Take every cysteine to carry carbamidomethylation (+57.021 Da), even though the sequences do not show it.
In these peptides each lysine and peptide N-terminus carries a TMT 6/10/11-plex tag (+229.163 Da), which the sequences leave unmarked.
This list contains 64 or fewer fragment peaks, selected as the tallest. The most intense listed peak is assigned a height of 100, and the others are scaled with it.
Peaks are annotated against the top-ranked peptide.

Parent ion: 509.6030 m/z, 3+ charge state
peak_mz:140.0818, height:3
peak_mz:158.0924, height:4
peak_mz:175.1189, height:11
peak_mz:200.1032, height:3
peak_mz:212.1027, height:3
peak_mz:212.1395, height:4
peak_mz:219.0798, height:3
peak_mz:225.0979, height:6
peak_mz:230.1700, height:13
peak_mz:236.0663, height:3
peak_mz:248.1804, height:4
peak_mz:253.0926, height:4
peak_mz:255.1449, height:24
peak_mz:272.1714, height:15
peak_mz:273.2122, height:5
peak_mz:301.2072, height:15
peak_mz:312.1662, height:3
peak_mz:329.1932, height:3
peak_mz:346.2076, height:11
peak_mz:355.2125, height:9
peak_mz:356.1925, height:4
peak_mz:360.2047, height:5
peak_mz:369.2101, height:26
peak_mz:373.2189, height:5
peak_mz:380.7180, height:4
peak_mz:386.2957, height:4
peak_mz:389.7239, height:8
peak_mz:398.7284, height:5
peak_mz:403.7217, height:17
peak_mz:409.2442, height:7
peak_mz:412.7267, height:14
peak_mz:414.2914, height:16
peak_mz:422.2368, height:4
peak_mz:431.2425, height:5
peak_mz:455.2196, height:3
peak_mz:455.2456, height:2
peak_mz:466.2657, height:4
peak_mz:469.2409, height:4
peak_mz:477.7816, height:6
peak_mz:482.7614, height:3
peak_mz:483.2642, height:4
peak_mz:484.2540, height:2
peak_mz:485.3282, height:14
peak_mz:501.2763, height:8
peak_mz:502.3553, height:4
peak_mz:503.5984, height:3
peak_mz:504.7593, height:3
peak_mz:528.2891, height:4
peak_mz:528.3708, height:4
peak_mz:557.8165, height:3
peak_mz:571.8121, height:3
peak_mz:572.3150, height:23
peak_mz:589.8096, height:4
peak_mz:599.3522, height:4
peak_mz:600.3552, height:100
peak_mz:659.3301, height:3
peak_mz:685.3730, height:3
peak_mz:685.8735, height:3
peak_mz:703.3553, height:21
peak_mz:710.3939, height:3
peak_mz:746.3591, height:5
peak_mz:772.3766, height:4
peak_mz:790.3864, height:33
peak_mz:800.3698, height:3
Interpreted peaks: 175.1189 (y1) | 272.1714 (y2) | 373.2189 (y3) | 501.2763 (y4) | 572.3150 (y5) | 703.3553 (y6) | 790.3864 (y7) | 301.2072 (b1) | 414.2914 (b2) | 485.3282 (b3) | 600.3552 (b4) | 369.2101 (b5(2+)) | 412.7267 (b6(2+)) | 158.0924 (y1-17) | 255.1449 (y2-17) | 355.2125 (y3-18) | 356.1925 (y3-17) | 483.2642 (y4-18) | 484.2540 (y4-17) | 772.3766 (y7-18) | 455.2196 (y8-18(2+)) | 360.2047 (b5-18(2+)) | 403.7217 (b6-18(2+)) | 469.2409 (b7-18(2+)) | 504.7593 (b8-18(2+)) | 273.2122 (a1) | 386.2957 (a2) | 503.5984 (precursor-18(3+)) | 200.1032 (internal AQ) | 219.0798 (internal SM) | 225.0979 (internal HS) | 253.0926 (internal DH) | 230.1700 (cleaved tag)
Putative peptide: ALADHSMAQTPR - very strong
Modifications: only the fixed ones | Chemical formula: C61[13C]4H108N19[15N]O20S | Calculated mass: 1525.7874 Da | Bonds covered: 11 of 11 | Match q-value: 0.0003 | Source protein: Signal recognition particle receptor subunit alpha (SRPRA, P08240) | Location: 569-580 | Species: Homo sapiens | Neutral mass: 1525.787 Da

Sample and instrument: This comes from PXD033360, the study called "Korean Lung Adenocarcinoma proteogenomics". This one is from Homo sapiens. Sample conditions: material: lung tissue; clinical group: never-smoker lung adenocarcinoma without EGFR or ALK alteration; extract: tryptic peptides, high-pH reversed-phase fraction, global proteome; fraction: 10. Cleaved with trypsin. Instrument: Q Exactive; fragmentation: HCD.